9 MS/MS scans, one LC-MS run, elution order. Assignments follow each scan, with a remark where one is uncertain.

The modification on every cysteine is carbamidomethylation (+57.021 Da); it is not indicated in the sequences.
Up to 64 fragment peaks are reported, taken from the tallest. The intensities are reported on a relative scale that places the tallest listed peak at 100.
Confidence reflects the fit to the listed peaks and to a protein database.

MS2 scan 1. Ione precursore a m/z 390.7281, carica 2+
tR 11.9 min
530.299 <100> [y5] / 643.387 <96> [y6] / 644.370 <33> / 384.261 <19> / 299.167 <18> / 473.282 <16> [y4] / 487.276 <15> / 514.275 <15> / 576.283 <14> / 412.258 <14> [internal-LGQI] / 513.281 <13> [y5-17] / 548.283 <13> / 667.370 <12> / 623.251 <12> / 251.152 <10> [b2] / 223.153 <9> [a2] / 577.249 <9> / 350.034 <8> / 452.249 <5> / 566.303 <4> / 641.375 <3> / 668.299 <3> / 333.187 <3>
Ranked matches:
* HLGQIGR - 0.95
PTMs: none; Theoretical neutral mass: 779.4402 Da; Source protein: histidine kinase (CCNA_03171, A0A0H3CCG2); Precursor neutral mass: 779.442 Da

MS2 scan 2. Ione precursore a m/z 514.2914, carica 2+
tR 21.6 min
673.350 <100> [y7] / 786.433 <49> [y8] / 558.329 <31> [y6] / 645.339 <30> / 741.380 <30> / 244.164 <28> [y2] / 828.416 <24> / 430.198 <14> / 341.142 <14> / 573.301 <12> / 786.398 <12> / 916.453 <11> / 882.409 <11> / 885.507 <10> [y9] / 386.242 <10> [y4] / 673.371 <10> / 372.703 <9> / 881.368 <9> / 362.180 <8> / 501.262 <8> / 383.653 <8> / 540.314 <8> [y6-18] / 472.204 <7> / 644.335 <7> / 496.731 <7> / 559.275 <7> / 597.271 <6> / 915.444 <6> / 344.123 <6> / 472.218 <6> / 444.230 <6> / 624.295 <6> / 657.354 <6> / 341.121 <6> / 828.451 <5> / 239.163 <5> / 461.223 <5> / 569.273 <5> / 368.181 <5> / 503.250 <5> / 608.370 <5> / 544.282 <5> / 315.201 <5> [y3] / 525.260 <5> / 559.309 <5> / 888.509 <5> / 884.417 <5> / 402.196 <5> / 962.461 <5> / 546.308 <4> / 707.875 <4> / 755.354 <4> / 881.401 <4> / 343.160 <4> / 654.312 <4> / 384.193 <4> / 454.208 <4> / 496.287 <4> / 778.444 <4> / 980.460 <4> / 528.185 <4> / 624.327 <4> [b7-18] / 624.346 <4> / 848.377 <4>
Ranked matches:
* AAVLDATAAPK - 0.99
PTMs: none; Theoretical neutral mass: 1026.5710 Da; Source protein: RND family efflux transporter, MFP subunit (CCNA_00979, A0A0H3C6V7); Precursor neutral mass: 1026.568 Da

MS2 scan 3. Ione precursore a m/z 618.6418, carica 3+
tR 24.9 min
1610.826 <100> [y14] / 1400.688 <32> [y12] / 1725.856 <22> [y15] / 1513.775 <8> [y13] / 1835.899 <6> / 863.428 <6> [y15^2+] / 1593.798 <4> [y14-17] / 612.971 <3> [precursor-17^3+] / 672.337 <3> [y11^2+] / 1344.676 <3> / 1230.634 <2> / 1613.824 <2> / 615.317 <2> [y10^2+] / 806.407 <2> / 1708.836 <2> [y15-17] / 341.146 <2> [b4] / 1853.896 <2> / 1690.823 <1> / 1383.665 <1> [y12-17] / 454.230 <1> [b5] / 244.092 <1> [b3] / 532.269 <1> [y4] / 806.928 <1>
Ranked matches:
* GADPIGNGQLNREELDR - 0.90
PTMs: none; Theoretical neutral mass: 1852.9028 Da; Source protein: Conserved hypothetical cytosolic protein (CCNA_03401, A0A0H3CET9); Precursor neutral mass: 1852.904 Da

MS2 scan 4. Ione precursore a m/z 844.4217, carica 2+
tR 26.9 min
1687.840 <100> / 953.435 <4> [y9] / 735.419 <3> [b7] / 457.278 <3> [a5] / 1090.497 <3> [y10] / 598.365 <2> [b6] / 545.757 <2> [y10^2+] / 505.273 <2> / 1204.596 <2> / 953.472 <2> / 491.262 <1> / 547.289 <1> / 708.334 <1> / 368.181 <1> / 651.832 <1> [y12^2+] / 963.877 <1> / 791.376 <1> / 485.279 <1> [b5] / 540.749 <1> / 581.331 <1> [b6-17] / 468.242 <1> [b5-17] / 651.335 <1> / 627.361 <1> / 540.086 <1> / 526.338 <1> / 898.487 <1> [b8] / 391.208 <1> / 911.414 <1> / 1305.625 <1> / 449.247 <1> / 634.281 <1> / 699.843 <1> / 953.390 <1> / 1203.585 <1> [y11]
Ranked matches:
* GVTQVIHYDEGVGTGR - 0.90
PTMs: none; Theoretical neutral mass: 1686.8325 Da; Source protein: Potassium binding protein Kbp (CCNA_02779, A0A0H3C9Z0); Precursor neutral mass: 1686.829 Da

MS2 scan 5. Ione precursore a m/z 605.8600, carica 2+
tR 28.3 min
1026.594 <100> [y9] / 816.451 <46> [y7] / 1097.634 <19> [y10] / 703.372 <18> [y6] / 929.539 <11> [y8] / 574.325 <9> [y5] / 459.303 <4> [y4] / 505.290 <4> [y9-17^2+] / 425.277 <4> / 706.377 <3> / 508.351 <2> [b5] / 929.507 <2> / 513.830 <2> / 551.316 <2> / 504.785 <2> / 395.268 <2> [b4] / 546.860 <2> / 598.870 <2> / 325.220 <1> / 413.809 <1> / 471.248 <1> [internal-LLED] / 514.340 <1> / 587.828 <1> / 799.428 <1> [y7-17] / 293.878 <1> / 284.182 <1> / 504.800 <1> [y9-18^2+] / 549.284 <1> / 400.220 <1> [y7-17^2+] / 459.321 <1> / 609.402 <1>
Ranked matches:
* LAPLLEDGKVR - 0.99
PTMs: none; Theoretical neutral mass: 1209.7081 Da; Source protein: PDZ domain trypsin-like serine protease (CCNA_03396, A0A0H3CET4); Precursor neutral mass: 1209.705 Da

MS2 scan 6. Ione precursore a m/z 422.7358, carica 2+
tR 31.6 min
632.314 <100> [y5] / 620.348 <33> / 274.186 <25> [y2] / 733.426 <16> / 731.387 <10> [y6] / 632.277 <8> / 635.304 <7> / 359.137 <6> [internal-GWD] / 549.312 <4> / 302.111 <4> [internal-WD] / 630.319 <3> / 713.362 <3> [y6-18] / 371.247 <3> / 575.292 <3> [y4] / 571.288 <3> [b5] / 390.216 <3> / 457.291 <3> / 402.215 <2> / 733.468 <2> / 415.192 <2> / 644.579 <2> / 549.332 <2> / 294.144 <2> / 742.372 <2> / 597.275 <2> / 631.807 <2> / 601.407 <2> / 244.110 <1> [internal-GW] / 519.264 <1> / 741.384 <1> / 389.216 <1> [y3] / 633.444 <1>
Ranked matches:
* LVGWDVR - 0.99
PTMs: none; Theoretical neutral mass: 843.4603 Da; Source protein: TonB-dependent receptor (CCNA_03227, A0A0H3CB54); Precursor neutral mass: 843.457 Da

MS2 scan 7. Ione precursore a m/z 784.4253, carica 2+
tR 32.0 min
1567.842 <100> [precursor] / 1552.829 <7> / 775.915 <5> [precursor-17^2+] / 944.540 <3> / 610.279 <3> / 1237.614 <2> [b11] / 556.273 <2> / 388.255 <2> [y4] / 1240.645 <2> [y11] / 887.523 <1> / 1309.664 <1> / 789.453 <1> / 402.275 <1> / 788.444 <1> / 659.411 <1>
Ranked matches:
* DVLQLRPDQDGALK - 0.60
Precursor neutral mass: 1566.836 Da

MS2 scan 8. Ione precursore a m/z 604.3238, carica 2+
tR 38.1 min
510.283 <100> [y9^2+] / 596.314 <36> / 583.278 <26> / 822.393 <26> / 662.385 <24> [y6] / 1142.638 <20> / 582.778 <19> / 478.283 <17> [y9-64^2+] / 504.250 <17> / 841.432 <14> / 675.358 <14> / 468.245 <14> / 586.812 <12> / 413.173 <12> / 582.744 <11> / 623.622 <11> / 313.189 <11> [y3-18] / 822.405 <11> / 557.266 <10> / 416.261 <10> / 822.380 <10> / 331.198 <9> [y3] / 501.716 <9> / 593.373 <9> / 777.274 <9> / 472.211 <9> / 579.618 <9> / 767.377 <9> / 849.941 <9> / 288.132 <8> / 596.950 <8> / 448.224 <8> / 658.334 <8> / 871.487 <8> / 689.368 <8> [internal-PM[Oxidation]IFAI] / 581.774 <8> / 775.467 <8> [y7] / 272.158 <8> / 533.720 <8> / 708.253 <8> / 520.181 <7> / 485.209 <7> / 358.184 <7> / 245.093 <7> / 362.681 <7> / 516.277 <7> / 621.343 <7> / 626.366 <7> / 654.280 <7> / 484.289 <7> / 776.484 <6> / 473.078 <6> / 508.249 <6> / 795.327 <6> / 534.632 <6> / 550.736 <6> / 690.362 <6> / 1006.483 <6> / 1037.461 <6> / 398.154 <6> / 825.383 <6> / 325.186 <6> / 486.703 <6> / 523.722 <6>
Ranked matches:
* STPM[Oxidation]IFAIPSK - 0.90
PTMs: oxidation on M4; Theoretical neutral mass: 1206.6318 Da; Source protein: ATP phosphoribosyltransferase (hisG, B8H5P6); Precursor neutral mass: 1206.633 Da

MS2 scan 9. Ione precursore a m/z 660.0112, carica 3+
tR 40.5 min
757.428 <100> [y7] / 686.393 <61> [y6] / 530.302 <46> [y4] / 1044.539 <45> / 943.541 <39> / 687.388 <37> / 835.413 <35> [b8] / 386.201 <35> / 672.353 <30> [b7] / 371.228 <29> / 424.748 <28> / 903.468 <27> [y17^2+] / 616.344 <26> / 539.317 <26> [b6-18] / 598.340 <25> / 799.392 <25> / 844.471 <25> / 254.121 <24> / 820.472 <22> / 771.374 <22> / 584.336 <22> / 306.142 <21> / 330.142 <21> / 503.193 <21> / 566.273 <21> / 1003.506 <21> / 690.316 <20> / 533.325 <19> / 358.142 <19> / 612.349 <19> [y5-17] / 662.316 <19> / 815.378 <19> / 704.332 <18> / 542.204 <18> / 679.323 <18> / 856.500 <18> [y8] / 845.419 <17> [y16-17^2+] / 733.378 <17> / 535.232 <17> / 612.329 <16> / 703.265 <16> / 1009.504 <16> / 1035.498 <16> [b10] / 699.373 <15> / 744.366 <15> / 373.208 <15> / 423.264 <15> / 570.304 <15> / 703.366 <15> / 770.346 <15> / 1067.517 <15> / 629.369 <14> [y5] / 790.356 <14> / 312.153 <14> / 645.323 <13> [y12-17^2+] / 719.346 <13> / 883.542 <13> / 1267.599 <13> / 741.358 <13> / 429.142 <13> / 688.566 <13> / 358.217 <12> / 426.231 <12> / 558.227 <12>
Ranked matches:
* TAVLTADYAESVAGVQINR - 0.99
PTMs: none; Theoretical neutral mass: 1977.0167 Da; Source protein: 3-ketoacyl-CoA thiolase (CCNA_00075, A0A0H3C565); Precursor neutral mass: 1977.012 Da

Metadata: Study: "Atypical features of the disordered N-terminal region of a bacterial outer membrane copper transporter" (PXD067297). Taxon: Caulobacter vibrioides NA1000. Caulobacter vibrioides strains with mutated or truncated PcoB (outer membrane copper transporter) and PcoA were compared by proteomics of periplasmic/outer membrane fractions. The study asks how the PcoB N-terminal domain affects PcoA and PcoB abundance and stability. Conditions of this sample: strain: NA1000; medium: PYE. The protein sample was treated with trypsin for digestion. Spectrometer: timsTOF Pro.